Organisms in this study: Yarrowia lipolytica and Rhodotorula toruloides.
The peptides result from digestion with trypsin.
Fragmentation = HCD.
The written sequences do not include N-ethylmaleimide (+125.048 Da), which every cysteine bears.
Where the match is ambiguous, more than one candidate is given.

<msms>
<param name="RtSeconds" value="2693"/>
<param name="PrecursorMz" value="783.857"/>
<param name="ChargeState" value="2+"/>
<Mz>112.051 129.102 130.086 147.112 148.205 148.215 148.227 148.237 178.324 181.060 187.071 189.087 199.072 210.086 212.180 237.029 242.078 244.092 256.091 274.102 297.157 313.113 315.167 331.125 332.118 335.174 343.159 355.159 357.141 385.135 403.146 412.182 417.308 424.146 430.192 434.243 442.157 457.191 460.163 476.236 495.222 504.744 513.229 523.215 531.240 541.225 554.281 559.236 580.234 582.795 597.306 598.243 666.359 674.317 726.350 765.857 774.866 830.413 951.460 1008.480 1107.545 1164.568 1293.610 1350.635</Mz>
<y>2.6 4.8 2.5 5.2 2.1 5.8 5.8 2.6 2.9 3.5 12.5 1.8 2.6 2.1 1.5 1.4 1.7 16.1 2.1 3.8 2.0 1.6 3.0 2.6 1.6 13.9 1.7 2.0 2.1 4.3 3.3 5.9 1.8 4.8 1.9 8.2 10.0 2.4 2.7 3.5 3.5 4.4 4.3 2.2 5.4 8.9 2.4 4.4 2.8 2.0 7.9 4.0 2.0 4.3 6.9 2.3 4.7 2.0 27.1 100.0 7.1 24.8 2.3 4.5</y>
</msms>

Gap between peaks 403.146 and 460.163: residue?
The gap is 57.017, which matches glycine (G), residue mass 57.021.

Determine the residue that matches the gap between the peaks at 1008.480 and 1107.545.
gap=99.065; residue=valine (V); residue mass=99.068

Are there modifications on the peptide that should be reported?
Yes. Present: deamidation on Q1.

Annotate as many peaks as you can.
- y1, 147.112
- y3, 335.174
- y4, 434.243
- y5, 597.306
- y6, 726.350
- y8, 951.460
- y8(2+), 476.236
- y9, 1008.480
- y9(2+), 504.744
- y10, 1107.545
- y10(2+), 554.281
- y11, 1164.568
- y11(2+), 582.795
- y12, 1293.610
- y13, 1350.635
- b3, 274.102
- b4, 403.146
- b5, 460.163
- b6, 559.236
- y1-H2O, 129.102
- y1-NH3, 130.086
- b2-H2O, 199.072
- b3-H2O, 256.091
- b4-H2O, 385.135
- b5-H2O, 442.157
- b6-H2O, 541.225
- b7-H2O, 598.243
- a2, 189.087
- a6, 531.240
- internal GE, 187.071
- internal GEG, 244.092
- internal SGEG, 331.125
- internal GEGV, 343.159
- internal PQE, 355.159
- internal GPQE, 412.182
- internal PQEYVG, 674.317

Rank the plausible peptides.
  Q(deam)SGEGVGPQEYVGMK - firm, 99%

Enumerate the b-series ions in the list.
b3, b4, b5 and b6.

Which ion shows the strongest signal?
The signal at m/z 1008.480 is annotated y9: the last 9 residues (GPQEYVGMK), charge 1+.